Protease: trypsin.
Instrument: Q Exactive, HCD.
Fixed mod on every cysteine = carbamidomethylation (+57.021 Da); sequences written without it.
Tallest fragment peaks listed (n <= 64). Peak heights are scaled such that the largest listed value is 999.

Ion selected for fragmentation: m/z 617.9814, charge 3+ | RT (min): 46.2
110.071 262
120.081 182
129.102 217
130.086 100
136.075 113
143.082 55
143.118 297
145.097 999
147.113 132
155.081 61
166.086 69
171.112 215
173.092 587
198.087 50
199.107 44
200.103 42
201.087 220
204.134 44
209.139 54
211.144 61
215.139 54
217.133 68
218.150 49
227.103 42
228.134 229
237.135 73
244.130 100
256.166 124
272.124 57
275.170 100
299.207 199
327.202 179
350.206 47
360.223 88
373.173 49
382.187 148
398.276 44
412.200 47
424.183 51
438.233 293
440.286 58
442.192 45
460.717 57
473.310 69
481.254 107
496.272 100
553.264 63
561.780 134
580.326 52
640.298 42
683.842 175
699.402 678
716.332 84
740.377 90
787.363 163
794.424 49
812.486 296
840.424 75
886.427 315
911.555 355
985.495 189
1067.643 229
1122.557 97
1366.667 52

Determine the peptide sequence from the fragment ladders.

Precursor neutral mass is 1850.922 Da (m/z 617.9814, charge state 3+).

Series: y; read from: C-terminus; start: water plus a proton (19.018):
y1 147.113: +128.095 = K
y2 218.150: +71.037 = A
y3 275.170: +57.020 = G
y4 438.233: +163.063 = Y
y5 553.264: +115.031 = D
y6 716.332: +163.068 = Y
y7 787.363: +71.031 = A
y8 886.427: +99.064 = V
y9 985.495: +99.068 = V
y10 1122.557: +137.062 = H
y12 1366.667: +244.110 = possibly F + P, or L/I + M (order not shown)
Difference between MH+ and the last y ion: 485.26 = an open gap

Starting from a proton (1.007), the b series reads from the N-terminus:
b2 173.092: +172.085 = possibly A + T (order not shown)
b3 244.130: +71.038 = A
b4 373.173: +129.043 = E

b 373.173 plus y 1366.667 differs from the neutral mass plus two protons by 113.10 = L/I

Partial sequence: {172.085}AEL{244.110}HVVAYDYGAK. Read L as L or I.

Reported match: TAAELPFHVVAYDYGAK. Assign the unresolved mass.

TA weighs 172.085, for the gap of 172.085.
PF weighs 244.121, for the gap of 244.110.
The peptide's calculated mass is 1850.920 Da.

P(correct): 99%
Ions assigned: immonium H (110.071), immonium F (120.081), y1-H2O (129.102), y1-NH3 (130.086), immonium Y (136.075), internal AA (143.082), internal VA-CO (143.118), a2 (145.097), y1 (147.113), b2-H2O (155.081), internal VA (171.112), b2 (173.092), internal AE (201.087), internal HV-CO (209.139), internal LP (211.144), y2 (218.150), internal HV (237.135), b3 (244.130), internal AAE (272.124), y3 (275.170), b4 (373.173), internal PFH (382.187), y4 (438.233), internal PFHV (481.254), y5 (553.264), y10++ (561.780), internal PFHVV (580.326), y12++ (683.842), y6 (716.332), y13++ (740.377), y7 (787.363), y15++ (840.424), y8 (886.427), y9 (985.495), y10 (1122.557), y12 (1366.667)